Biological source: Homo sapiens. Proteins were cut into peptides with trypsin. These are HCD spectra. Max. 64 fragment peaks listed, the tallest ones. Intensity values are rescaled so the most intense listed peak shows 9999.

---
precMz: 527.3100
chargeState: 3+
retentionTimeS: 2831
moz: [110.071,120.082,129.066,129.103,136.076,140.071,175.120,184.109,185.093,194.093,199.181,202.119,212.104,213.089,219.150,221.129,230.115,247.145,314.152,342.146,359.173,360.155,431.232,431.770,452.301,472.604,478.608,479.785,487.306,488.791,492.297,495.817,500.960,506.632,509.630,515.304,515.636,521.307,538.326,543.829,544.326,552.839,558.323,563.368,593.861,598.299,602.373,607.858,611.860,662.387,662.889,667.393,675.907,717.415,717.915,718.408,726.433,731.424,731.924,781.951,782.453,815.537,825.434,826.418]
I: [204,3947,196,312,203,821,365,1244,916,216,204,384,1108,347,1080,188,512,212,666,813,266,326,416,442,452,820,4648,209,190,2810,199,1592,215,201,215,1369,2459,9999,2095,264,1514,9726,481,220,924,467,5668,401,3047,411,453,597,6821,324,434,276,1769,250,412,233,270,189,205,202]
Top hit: QTFVNSAIRFLRK
Probability correct: 99%
Alternatives: none close
Formula: C72H118N22O18 | Precursor error: +5.5 ppm | Explained intensity: 63% | Bond coverage: 8 of 12 | Organism: Homo sapiens | Observed mass: 1578.908 Da
Annotated peaks:
  521.31 parent-H2O 3+
  552.84 y9 2+
  675.91 y11 2+
  602.37 y10 2+
  120.08 imm(F)
  726.43 y12 2+
  495.82 y8 2+
  544.33 y9-NH3 2+
  212.10 b2-H2O
  219.15 internal FV-CO
  593.86 y10-NH3 2+
  667.39 y11-NH3 2+
  230.12 b2
  452.30 y7 2+
  717.92 y12-NH3 2+
  202.12 a2
  213.09 b2-NH3
  360.16 b3-NH3
  717.42 b12 2+
  129.10 y1-H2O
  359.17 b3-H2O
  543.83 y9-H2O 2+
  563.37 y4
  247.15 internal FV
  487.31 y8-NH3 2+
  815.54 y6-NH3